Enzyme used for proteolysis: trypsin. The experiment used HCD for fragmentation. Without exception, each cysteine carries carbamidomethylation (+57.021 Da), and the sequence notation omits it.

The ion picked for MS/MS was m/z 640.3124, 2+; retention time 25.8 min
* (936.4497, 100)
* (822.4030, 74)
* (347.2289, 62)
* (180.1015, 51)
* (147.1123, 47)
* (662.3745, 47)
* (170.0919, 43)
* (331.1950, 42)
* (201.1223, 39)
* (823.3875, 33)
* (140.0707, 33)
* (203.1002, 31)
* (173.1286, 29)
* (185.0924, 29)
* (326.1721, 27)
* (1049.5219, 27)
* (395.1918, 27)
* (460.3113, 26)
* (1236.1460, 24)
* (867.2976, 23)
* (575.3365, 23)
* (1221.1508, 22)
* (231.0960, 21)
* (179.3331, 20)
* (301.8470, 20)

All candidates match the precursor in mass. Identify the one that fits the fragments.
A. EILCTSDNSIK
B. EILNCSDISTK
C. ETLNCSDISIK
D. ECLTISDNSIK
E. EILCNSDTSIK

ETLNCSDISIK, candidate C.

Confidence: very strong, 99%
Interpreted peaks:
y1 +K	147.1123
y3 +SI	347.2289
y4 +I	460.3113
y5 +D	575.3365
y6 +S	662.3745
y7 +C	822.4030
y8 +N	936.4497
y9 +L	1049.5219
b2 +ET	231.0960
b3-H2O	326.1721
a2	203.1002
internal IS-CO	173.1286
internal IS	201.1223